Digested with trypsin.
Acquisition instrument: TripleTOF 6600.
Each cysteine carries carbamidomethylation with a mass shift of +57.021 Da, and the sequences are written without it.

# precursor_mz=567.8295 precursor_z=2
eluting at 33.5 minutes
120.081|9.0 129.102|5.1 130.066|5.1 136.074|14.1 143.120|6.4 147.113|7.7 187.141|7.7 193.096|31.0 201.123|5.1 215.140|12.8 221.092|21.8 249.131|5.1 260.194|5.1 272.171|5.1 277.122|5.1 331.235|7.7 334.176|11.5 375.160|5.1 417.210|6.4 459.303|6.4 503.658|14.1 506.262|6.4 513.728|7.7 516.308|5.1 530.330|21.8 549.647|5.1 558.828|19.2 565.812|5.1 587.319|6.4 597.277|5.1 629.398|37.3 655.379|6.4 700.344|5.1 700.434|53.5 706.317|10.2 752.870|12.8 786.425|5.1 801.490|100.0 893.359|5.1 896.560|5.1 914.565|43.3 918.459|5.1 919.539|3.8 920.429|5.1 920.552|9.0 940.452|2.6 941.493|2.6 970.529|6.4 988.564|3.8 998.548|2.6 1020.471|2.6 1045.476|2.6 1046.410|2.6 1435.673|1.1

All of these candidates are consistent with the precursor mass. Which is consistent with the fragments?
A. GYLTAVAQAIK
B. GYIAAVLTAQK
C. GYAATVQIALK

Candidate A: GYLTAVAQAIK. Looking at matched b and y ions, we get 11 for A, 6 for B and 6 for C.

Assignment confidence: high
Peak assignments: 129.10 [y1-H2O]; 136.07 [immonium Y]; 147.11 [y1]; 193.10 [a2]; 215.14 [internal-LT]; 221.09 [b2]; 260.19 [y2]; 331.24 [y3]; 334.18 [b3]; 417.21 [b4-H2O]; 506.26 [b5]; 530.33 [y5]; 558.83 [prec-H2O++]; 587.32 [b6-H2O]; 629.40 [y6]; 700.43 [y7]; 801.49 [y8]; 896.56 [y9-H2O]; 914.57 [y9]; 970.53 [b10-H2O]